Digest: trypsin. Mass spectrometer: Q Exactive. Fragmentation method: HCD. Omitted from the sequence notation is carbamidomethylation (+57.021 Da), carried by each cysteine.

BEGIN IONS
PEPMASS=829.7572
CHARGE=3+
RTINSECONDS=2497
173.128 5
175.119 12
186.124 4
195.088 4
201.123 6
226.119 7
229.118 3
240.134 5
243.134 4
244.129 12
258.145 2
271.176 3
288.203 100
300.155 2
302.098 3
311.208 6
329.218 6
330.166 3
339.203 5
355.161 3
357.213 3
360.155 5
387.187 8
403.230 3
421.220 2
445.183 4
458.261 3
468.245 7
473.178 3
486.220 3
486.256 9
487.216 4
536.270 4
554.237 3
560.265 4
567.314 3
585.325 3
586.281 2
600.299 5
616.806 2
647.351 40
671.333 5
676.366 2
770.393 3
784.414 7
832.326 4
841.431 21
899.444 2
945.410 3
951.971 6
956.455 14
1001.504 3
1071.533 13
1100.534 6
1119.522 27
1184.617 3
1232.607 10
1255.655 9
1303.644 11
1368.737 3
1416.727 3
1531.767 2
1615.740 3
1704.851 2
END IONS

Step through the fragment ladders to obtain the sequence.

Precursor (3+) at m/z 829.7572: neutral mass 2486.250 Da.

y series, read from the C-terminus, beginning at water plus a proton (19.018):
y1 175.119: +156.101 = R
y2 288.203: +113.084 = L/I
y3 403.230: +115.027 = D
y5 647.351: +244.121 = a gap (could be F + P, or L/I + M, in either order)
y6 784.414: +137.063 = H
y7 841.431: +57.017 = G
y8 956.455: +115.024 = D
y9 1119.522: +163.067 = Y
y10 1232.607: +113.085 = L/I
y11 1303.644: +71.037 = A
y12 1416.727: +113.083 = L/I
y13 1531.767: +115.040 = D
Mass difference, last y ion to MH+: 955.49 = a stretch of undetermined residues

In the b series, reading runs from the N-terminus and begins at a proton (1.007):
b 244.129: +243.122 = a gap (could be D + K, or R + S, in either order)
b 357.213: +113.084 = L/I
b 486.256: +129.043 = E
b 585.325: +99.069 = V
b 1071.533: +486.208 = a stretch of undetermined residues
b 1184.617: +113.084 = L/I
b 1255.655: +71.038 = A
b 1368.737: +113.082 = L/I

b 585.325 plus y 1531.767 differs from the neutral mass plus two protons by 371.17 = a stretch of undetermined residues

These singly charged ions give only part of the sequence: <gap 243.122>LEV<gap 371.17>DLALYDGH<gap 244.121>DLR. L stands for leucine or isoleucine, which have the same mass.

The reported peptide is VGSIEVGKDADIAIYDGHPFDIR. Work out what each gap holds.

243.122 Da is VGS, whose residues add up to 243.122.
371.17 Da is GKDA, whose residues add up to 371.180.
244.121 Da is PF, whose residues add up to 244.121.
Its calculated mass is 2486.244 Da, and the precursor gives 2486.250.

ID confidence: 99%
Assigned peaks: 173.128 is int. SI-CO, 175.119 is y1, 186.124 is int. GK, 195.088 is int. GH, 201.123 is int. SI, 226.119 is b3-H2O, 229.118 is int. EV, 240.134 is int. GSI-H2O, 243.134 is int. IE, 244.129 is b3, 258.145 is int. GSI, 271.176 is y2-NH3, 288.203 is y2, 300.155 is int. ADI, 302.098 is int. DAD, 329.218 is a4, 330.166 is int. SIE, 339.203 is b4-H2O, 357.213 is b4, 360.155 is int. PFD, 387.187 is int. GSIE, 403.230 is y3, 421.220 is y7++, 458.261 is a5, 468.245 is b5-H2O, 473.178 is int. YDGH, 486.256 is b5, 536.270 is b11++, 560.265 is y9++, 567.314 is b6-H2O, 585.325 is b6, 616.806 is y10++, 647.351 is y5, 676.366 is b14-NH3++, 784.414 is y6, 841.431 is y7, 951.971 is y17++, 956.455 is y8, 1001.504 is y18++, 1071.533 is b11, 1100.534 is b21++, 1119.522 is y9, 1184.617 is b12, 1232.607 is y10, 1255.655 is b13, 1303.644 is y11, 1368.737 is b14, 1416.727 is y12, 1531.767 is y13